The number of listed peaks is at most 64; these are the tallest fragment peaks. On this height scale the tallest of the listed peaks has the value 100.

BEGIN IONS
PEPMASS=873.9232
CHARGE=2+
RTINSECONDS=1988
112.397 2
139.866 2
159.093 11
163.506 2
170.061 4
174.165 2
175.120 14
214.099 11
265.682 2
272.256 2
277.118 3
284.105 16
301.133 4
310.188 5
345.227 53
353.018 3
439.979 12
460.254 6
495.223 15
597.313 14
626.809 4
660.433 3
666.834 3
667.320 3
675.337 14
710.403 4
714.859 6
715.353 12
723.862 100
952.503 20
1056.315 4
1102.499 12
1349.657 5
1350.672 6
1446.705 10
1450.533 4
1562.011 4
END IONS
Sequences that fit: {"WNPPANDNQLHDGLR": "high, 99%"}
Modifications: none | Calculated mass: 1745.8234 Da | Error: +4.8 ppm | Source protein: Biorientation of chromosomes in cell division protein 1-like 2 (BOD1L2, Q8IYS8) | Protein positions: 89-103
Fragment assignments:
ion	m/z
y13++	723.86
y3	345.23
y8	952.50
b2-NH3	284.11
int. PPAND	495.22
y5	597.31
y12++	675.34
y1	175.12
y13-NH3++	715.35
immonium W	159.09
y13	1446.71
y4	460.25
y12 isotope	1350.67
y13-H2O++	714.86
y12	1349.66
y11++	626.81
y6	710.40
b2	301.13

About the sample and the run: Sampled organism(s): Homo sapiens. Fragmentation: HCD.